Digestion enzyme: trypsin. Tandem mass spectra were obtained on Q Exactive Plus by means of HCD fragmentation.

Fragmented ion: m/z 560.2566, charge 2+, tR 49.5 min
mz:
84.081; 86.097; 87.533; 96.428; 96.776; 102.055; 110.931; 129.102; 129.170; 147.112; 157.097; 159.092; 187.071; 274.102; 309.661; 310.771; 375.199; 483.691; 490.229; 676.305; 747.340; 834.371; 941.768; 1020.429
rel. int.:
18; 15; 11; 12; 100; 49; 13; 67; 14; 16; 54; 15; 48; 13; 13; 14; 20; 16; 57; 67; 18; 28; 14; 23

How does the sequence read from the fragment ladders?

The 2+ precursor ion, m/z 560.2566, has neutral mass 1118.499 Da.

y series, read from the C-terminus, beginning at water plus a proton (19.018):
y1 147.112: +128.094 = K
y3 375.199: +228.087 = possibly M + P, or N + N
y4 490.229: +115.030 = D
y5 676.305: +186.076 = W
y6 747.340: +71.035 = A
y7 834.371: +87.031 = S
y9 1020.429: +186.058 = possibly A + D, or E + G
Gap from the last y ion to MH+: 99.08 = V

From these steps alone: V[gap 186.058]SAWD[gap 228.087]K.

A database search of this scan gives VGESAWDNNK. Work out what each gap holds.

GE accounts for the 186.058 gap (calc. 186.064).
NN accounts for the 228.087 gap (calc. 228.086).
Peptide mass: 1118.499 Da (calculated).

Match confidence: confident
Interpreted peaks: y1 147.112, y3 375.199, y4 490.229, y5 676.305, y6 747.340, y7 834.371, y9 1020.429, b2 157.097, a2 129.102, internal-GE 187.071, internal-GES 274.102, immonium K-NH3 84.081, immonium E 102.055, immonium W 159.092